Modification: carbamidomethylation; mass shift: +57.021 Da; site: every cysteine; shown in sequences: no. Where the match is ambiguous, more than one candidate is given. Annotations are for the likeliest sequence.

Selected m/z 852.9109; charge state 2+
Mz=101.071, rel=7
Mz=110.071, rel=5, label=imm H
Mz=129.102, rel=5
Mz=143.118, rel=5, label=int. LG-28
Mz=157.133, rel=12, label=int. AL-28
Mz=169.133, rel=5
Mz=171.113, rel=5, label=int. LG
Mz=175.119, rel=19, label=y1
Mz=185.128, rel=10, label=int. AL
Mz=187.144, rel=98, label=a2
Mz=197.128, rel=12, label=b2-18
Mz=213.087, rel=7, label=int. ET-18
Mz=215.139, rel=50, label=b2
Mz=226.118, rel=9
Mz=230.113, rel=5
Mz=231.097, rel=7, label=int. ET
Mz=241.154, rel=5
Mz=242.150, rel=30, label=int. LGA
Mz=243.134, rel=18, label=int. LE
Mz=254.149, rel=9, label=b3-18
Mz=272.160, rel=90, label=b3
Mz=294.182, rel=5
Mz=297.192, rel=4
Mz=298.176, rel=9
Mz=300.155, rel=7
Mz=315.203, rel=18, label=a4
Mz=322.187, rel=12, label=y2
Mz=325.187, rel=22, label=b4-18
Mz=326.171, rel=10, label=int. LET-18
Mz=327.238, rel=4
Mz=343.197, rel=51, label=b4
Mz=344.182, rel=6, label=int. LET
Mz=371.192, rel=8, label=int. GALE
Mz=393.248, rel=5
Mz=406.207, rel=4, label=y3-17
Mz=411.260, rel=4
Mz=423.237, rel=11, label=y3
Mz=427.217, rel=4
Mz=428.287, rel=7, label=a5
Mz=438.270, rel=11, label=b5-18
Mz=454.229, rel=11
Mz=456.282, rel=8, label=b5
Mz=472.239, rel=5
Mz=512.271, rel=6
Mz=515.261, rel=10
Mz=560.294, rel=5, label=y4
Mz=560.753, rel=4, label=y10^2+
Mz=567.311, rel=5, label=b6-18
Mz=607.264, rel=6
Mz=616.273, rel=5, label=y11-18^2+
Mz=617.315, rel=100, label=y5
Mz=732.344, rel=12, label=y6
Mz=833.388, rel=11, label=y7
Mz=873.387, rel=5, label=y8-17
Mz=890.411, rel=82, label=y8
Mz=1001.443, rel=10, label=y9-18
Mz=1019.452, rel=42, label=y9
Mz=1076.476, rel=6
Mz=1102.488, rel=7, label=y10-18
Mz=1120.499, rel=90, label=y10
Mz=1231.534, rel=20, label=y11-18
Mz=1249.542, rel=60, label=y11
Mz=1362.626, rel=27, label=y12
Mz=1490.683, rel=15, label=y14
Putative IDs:
* TLGALETEGTDGHTFR (99%)
Modifications: none | Matched intensity: 89% | Protein match: Nucleoside diphosphate phosphatase ENTPD5 (ENTPD5, O75356) | Location: 254-269 | Organism: Homo sapiens | Precursor neutral mass: 1703.807 Da | Residues whose order the peaks leave open: T1-L2

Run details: The analysed material came from Homo sapiens. Sample conditions: clinical group: histologically normal; time: adult; material: liver; extract: basic reversed-phase peptide fractionation; method: basic reversed-phase fractionation, LTQ Orbitrap Velos; fraction: 20. Fragment ions were generated by HCD.